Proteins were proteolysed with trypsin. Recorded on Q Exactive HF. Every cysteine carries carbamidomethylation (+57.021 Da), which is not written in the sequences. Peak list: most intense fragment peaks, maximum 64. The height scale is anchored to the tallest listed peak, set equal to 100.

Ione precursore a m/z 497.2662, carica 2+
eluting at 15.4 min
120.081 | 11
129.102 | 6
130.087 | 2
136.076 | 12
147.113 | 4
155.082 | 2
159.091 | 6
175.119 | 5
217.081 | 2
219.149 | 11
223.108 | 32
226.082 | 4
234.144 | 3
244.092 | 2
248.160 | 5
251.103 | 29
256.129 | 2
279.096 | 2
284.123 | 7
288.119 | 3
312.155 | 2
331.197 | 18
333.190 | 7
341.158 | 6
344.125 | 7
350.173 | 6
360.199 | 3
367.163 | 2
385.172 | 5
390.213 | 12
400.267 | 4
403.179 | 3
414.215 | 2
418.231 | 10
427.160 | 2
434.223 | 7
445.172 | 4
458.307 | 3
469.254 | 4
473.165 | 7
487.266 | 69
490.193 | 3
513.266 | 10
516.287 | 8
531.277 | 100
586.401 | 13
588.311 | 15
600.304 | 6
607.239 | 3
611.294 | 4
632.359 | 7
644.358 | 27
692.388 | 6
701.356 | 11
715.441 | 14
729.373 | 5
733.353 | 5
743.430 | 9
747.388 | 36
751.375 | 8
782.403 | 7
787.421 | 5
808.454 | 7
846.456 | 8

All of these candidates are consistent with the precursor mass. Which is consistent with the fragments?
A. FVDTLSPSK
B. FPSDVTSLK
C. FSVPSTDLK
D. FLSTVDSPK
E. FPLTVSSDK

A, that is, FVDTLSPSK. b and y ions matched in the spectrum: 7 for A, 2 for B, 2 for C, 3 for D and 2 for E.

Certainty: confident, 99%
What each peak is: y1 +K at 147.113, y2 +S at 234.144, y3 +P at 331.197, y4 +S at 418.231, y6 +TL at 632.359, y7 +D at 747.388, y8 +V at 846.456, y1-H2O at 129.102, y1-NH3 at 130.087, y7-H2O at 729.373, a2 at 219.149, imm F at 120.081